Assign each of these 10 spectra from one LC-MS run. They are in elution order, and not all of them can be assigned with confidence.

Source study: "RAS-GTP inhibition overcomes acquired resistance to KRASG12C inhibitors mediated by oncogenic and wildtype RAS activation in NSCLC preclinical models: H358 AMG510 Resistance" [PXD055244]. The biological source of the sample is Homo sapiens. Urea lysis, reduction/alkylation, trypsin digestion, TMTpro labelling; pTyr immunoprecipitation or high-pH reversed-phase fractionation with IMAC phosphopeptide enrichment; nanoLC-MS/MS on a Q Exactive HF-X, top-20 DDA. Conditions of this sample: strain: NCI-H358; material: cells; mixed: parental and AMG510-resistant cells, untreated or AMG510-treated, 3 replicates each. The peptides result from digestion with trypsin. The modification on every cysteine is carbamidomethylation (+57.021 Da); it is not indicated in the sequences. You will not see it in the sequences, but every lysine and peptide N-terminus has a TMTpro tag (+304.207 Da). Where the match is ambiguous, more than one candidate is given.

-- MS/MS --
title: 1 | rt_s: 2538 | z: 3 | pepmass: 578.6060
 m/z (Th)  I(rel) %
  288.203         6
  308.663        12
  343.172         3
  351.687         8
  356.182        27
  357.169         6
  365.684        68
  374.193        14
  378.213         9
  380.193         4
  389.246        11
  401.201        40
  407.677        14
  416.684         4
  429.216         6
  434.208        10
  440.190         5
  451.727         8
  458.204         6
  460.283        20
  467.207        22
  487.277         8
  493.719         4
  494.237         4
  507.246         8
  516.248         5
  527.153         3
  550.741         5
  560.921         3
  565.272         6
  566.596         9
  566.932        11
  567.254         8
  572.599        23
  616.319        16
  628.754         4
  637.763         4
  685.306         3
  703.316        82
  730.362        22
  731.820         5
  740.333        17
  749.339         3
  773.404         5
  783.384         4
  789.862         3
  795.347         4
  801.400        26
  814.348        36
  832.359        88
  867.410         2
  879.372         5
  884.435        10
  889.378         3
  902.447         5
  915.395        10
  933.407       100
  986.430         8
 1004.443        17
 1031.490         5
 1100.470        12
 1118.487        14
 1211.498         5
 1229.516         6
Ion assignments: nothing assigned
Top candidate: unknown

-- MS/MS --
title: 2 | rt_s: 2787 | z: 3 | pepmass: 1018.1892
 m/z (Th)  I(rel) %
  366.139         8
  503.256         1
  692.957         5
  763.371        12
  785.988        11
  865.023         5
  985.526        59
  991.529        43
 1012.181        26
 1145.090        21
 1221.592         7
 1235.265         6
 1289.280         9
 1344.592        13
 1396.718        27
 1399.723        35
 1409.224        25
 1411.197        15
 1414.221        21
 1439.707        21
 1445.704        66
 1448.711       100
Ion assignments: 503.256 (y4) | 763.371 (y6) | 692.957 (b5^2) | 785.988 (b7^2) | 865.023 (b9^2) | 1145.090 (b13^2) | 1012.181 (precursor-NH3^3)
Top candidate: SKAGKGESAGY(ph)MEPYEAQR with an M+1 precursor, fairly confident
Modified residues: phosphorylation on Y11; Chemical formula: C111[13C]21H211N28[15N]6O43PS; Calculated monoisotopic mass: 3050.5354 Da; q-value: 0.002

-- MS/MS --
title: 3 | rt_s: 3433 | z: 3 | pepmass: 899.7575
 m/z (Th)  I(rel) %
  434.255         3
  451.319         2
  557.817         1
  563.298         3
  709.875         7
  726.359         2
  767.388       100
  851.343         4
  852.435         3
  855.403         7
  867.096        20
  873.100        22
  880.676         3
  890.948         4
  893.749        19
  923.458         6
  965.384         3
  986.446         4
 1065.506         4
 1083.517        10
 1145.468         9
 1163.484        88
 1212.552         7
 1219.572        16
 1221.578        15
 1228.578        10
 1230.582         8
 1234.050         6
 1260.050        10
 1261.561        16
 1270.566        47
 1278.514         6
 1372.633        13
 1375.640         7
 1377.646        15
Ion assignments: 851.343 (y6) | 965.384 (y7) | 1163.484 (y9) | 1278.514 (y10) | 434.255 (b1) | 563.298 (b2) | 726.359 (b3) | 855.403 (b4) | 986.446 (b5) | 709.875 (b6^2) | 767.388 (b7^2) | 923.458 (b10^2) | 1261.561 (b15^2) | 1145.468 (y9-H2O) | 893.749 (precursor-NH3^3)
Top candidate: EEYEMKDPTNGYY(ph)NVR with an M+1 precursor, tentative; or EEYEMKDPTNGY(ph)YNVR with an M+1 precursor, tentative
The fragments leave the site open.

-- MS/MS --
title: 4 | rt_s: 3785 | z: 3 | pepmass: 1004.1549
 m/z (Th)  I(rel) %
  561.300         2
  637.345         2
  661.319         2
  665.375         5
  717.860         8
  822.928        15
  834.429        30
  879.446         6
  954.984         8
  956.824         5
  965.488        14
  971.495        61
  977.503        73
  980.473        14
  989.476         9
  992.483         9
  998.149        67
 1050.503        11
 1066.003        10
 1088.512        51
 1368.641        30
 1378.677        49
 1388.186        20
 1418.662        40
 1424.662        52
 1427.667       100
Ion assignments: 561.300 (y5) | 834.429 (y8) | 1050.503 (y10) | 661.319 (y12^2) | 717.860 (y13^2) | 822.928 (y15^2) | 1066.003 (y19^2) | 637.345 (b4) | 879.446 (b7) | 980.473 (b16^2) | 1088.512 (b18^2) | 1368.641 (b24^2) | 998.149 (precursor-NH3^3)
Top candidate: SSSAGGQGSY(ph)VPLLRDTDSSVASEVR with an M+1 precursor, fairly confident
Modified residues: phosphorylation on Y10; Chemical formula: C116[13C]7H203N34[15N]2O49P; Calculated monoisotopic mass: 3008.4413 Da

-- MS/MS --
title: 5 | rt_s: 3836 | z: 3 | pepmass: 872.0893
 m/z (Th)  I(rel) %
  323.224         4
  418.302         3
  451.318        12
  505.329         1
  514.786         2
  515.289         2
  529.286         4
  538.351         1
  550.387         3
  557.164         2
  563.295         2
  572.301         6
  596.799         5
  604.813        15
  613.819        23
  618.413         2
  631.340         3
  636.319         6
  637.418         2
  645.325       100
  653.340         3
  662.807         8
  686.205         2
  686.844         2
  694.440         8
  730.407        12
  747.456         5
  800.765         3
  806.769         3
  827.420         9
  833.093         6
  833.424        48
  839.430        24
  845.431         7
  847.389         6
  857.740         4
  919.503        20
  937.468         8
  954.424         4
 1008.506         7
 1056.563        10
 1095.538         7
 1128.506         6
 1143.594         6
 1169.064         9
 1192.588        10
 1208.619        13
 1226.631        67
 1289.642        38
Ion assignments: 451.318 (y1) | 550.387 (y2) | 637.418 (y3) | 694.440 (y4) | 937.468 (y5) | 1008.506 (y6) | 1095.538 (y7) | 1192.588 (y8) | 596.799 (y8^2) | 1289.642 (y9) | 645.325 (y9^2) | 418.302 (b1) | 505.329 (b2) | 618.413 (b3) | 747.456 (b4) | 919.503 (b6) | 1056.563 (b7) | 1143.594 (b8) | 572.301 (b8^2) | 662.807 (b9^2) | 636.319 (y9-H2O^2) | 686.844 (y10-H3PO4^2) | 563.295 (b8-H2O^2) | 1226.631 (b9-H3PO4) | 613.819 (b9-H3PO4^2)
Top candidate: LSLEGDHST(ph)PPSAY(ph)GSVK with an M+1 precursor, confident
Modified residues: phosphorylation on T9 and phosphorylation on Y14; Chemical formula: C96[13C]14H177N23[15N]4O41P2; Calculated monoisotopic mass: 2612.2422 Da; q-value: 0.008

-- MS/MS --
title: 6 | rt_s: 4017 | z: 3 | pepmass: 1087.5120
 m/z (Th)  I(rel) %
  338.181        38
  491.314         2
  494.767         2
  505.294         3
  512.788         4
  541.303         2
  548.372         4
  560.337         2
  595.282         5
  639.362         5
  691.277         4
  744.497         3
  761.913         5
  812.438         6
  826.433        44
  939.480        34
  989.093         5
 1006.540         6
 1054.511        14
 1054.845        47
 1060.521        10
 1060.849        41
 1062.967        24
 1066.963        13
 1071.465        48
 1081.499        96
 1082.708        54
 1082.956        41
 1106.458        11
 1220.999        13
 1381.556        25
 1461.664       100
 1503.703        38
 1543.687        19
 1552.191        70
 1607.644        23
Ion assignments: 338.181 (y2) | 595.282 (y5) | 1381.556 (y11) | 691.277 (y11^2) | 1607.644 (y13) | 505.294 (b2) | 512.788 (b6^2) | 541.303 (b7^2) | 639.362 (b9^2) | 761.913 (b12^2) | 826.433 (b13^2) | 939.480 (b15^2)
Top candidate: AELSYRGPVSGTEPEPVY(ph)SMEAADYR with an M+2 precursor, fairly confident
Modified residues: phosphorylation on Y18; Chemical formula: C133[13C]7H214N33[15N]2O50PS; Calculated monoisotopic mass: 3257.4913 Da

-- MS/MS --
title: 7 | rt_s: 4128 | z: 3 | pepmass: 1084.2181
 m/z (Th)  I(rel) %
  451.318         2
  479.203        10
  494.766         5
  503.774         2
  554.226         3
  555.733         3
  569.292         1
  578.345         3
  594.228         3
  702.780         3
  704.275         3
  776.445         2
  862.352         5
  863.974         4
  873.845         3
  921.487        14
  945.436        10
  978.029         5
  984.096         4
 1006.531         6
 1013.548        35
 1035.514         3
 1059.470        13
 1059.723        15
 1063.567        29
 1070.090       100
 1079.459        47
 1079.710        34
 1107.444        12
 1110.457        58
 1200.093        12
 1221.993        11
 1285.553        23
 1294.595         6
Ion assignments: 704.275 (y6) | 1110.457 (y10) | 555.733 (y10^2) | 1035.514 (y16^2) | 863.974 (b11^2) | 921.487 (b12^2) | 978.029 (b13^2) | 1013.548 (b14^2) | 1070.090 (b15^2) | 776.445 (internal LDKD)
Top candidate: SSSTGNLLDKDDLAIPPPDY(ph)GAASR with an M+2 precursor, fairly confident
Modified residues: phosphorylation on Y20; Chemical formula: C125[13C]14H225N32[15N]4O50P; Calculated monoisotopic mass: 3247.6259 Da

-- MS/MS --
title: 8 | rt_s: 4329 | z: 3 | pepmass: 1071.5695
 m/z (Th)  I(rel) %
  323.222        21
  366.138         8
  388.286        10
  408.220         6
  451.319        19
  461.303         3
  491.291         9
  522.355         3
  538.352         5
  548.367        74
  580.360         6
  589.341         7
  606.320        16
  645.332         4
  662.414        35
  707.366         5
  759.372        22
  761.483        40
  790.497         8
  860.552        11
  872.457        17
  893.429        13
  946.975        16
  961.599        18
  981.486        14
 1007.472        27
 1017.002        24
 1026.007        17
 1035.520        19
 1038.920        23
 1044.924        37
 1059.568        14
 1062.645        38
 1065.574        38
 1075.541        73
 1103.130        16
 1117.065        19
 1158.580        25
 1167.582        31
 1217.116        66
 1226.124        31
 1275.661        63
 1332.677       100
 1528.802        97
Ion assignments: 451.319 (y1) | 548.367 (y2) | 662.414 (y3) | 761.483 (y4) | 860.552 (y5) | 961.599 (y6) | 1062.645 (y7) | 1103.130 (y14^2) | 491.291 (b1) | 606.320 (b2) | 707.366 (b3) | 893.429 (b5) | 1007.472 (b6) | 946.975 (b10^2) | 1026.007 (b12^2) | 1075.541 (b13^2) | 1226.124 (b16^2) | 1275.661 (b17^2) | 1332.677 (b18^2) | 981.486 (b11-H2O^2) | 1017.002 (b12-H2O^2) | 1117.065 (b14-H2O^2) | 1167.582 (b15-H2O^2) | 1217.116 (b16-H2O^2) | 1065.574 (precursor-NH3^3)
Top candidate: WDTGENPIY(ph)KSAVTTVVNPK with an M+1 precursor, fairly confident
Modified residues: phosphorylation on Y9; Chemical formula: C124[13C]21H231N28[15N]6O44P; Calculated monoisotopic mass: 3210.7148 Da; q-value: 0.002

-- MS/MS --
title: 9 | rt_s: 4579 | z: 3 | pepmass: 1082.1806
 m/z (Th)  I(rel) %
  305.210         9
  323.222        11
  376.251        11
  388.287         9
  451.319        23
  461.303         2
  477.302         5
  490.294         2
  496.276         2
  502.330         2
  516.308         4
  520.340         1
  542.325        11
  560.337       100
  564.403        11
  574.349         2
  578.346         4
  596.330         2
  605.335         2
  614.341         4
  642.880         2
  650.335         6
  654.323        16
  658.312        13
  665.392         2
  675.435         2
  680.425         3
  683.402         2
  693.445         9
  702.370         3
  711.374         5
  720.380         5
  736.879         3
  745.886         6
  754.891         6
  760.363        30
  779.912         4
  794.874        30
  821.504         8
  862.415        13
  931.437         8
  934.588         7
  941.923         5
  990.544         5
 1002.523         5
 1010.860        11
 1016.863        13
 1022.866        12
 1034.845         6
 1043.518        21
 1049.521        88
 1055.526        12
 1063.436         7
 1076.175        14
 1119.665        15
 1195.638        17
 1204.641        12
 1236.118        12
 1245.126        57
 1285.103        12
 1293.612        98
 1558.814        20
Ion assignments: 451.319 (y1) | 564.403 (y2) | 693.445 (y3) | 821.504 (y4) | 934.588 (y5) | 1119.665 (y7) | 560.337 (y7^2) | 1558.814 (y10) | 779.912 (y10^2) | 376.251 (b1) | 477.302 (b2) | 658.312 (b3) | 654.323 (b9^2) | 760.363 (b11^2) | 941.923 (b14^2) | 1063.436 (b15^2) | 675.435 (y3-H2O) | 516.308 (y6-NH3^2) | 1245.126 (y19-H3PO4^2) | 1285.103 (y19-H2O^2) | 605.335 (b9-H3PO4^2) | 711.374 (b11-H3PO4^2) | 794.874 (b12-H3PO4^2) | 1049.521 (precursor-H3PO4^3) | 1076.175 (precursor-H2O^3) | 650.335 (internal PPNQGR)
Top candidate: ATT(ph)PPNQGRPDS(ph)PVY(ph)ANLQELK, fairly confident
Modified residues: phosphorylation on T3, phosphorylation on S12 and phosphorylation on Y15; Chemical formula: C120[13C]14H219N32[15N]4O50P3; Calculated monoisotopic mass: 3243.5265 Da; Precursor mass error: -2.0 ppm

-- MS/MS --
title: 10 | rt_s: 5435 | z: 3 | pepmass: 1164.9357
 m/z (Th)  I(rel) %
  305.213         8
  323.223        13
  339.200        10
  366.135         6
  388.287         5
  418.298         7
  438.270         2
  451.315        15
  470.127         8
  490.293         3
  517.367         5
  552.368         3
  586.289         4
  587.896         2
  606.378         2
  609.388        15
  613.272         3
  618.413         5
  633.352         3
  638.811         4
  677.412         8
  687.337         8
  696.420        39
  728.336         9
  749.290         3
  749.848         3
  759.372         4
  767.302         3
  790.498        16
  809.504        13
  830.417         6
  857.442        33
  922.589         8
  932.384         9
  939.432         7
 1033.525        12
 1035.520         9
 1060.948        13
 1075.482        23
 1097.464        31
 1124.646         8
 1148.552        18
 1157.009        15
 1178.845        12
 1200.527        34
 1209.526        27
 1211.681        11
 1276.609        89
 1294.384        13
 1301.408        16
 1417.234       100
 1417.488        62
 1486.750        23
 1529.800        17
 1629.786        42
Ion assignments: 451.315 (y1) | 552.368 (y2) | 609.388 (y3) | 696.420 (y4) | 809.504 (y5) | 922.589 (y6) | 1124.646 (y8) | 1211.681 (y9) | 1529.800 (y13) | 677.412 (b4) | 790.498 (b5) | 1033.525 (b6) | 1148.552 (b7) | 1276.609 (b8) | 1486.750 (b10) | 339.200 (internal QPL) | 438.270 (internal PLQV) | 305.213 (cleaved tag)
Top candidate: SATLLY(ph)DQPLQVFTGSSSSSDLISGTK with an M+2 precursor, confident
Modified residues: phosphorylation on Y6; Chemical formula: C138[13C]14H247N32[15N]4O54P; Calculated monoisotopic mass: 3489.7777 Da